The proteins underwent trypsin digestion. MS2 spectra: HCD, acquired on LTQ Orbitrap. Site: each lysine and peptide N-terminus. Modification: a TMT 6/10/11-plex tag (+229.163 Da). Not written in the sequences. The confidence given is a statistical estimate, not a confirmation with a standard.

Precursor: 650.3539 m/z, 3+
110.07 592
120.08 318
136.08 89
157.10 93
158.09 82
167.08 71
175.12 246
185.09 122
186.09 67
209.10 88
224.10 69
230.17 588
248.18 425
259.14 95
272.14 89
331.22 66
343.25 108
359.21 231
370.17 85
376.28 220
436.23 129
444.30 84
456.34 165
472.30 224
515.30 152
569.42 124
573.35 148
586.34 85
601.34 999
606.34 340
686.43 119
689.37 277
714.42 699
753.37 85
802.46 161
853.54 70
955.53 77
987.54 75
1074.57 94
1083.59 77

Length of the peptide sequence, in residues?
Length: 15 residues.

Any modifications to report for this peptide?
Yes, the peptide bears oxidation on M10.

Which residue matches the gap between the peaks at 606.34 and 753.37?
The separation is 147.03, consistent with methionine (M) with oxidation at residue mass 147.04.

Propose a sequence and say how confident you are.
1. EIELPSGQLM(ox)GLFNR (prob. 99%)

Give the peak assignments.
120.08 F immonium
157.10 internal-PS-CO
158.09 y1-NH3
167.08 internal-PS-H2O
175.12 y1
185.09 internal-PS
186.09 internal-GQ
230.17 whole tag
272.14 y2-NH3
331.22 a1
359.21 b1
370.17 internal-PSGQ
436.23 y3
444.30 a2
472.30 b2
573.35 a3
601.34 b3
606.34 y5
686.43 a4
689.37 y6-CH4SO
714.42 b4
753.37 y6
802.46 y7-CH4SO
955.53 b7
987.54 y9-CH4SO
1074.57 y10-CH4SO
1083.59 b8